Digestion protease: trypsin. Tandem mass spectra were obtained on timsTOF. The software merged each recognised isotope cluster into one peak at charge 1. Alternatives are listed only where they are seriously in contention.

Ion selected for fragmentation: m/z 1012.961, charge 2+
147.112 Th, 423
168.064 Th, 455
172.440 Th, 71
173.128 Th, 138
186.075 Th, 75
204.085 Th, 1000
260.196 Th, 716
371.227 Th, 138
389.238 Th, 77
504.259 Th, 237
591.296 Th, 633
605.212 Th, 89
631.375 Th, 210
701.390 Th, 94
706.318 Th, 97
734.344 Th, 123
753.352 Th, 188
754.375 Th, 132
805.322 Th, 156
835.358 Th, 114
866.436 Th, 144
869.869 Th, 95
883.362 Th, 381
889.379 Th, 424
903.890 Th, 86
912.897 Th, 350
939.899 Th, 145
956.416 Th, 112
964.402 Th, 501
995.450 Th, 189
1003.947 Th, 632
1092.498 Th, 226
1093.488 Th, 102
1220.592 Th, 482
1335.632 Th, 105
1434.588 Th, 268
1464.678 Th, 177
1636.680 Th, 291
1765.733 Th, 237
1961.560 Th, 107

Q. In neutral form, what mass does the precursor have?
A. The calculation (m/z − 1.00728) × 2 returns 2023.907 Da.

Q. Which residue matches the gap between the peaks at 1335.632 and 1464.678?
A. Between the peaks lies a gap of 129.046, matching glutamate (E), for which the residue mass is 129.043.

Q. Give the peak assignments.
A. [(260.196, "y2+"), (591.296, "y5+"), (1003.947, "parent-H2O++"), (964.402, "y8+"), (1220.592, "y10+"), (147.112, "y1+"), (883.362, "b16++"), (912.897, "y16++"), (1636.680, "b15+"), (504.259, "y4+"), (1765.733, "b16+"), (1092.498, "y9+"), (1464.678, "y12+"), (805.322, "b8+"), (939.899, "b17++"), (173.128, "a2+"), (371.227, "y3-H2O+"), (835.358, "y7+"), (956.416, "y17++"), (1335.632, "y11+"), (706.318, "y6+"), (903.890, "y16-H2O++"), (389.238, "y3+")]

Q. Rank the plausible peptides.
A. LSSGSEEDKKEEDSDEIK
P(correct): 0.99

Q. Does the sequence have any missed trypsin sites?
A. Yes: after K9 and K10 (2 in all).

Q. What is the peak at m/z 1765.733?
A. The ion b16+ accounts for m/z 1765.733: the first 16 residues (LSSGSEEDKKEEDSDE), charge 1+.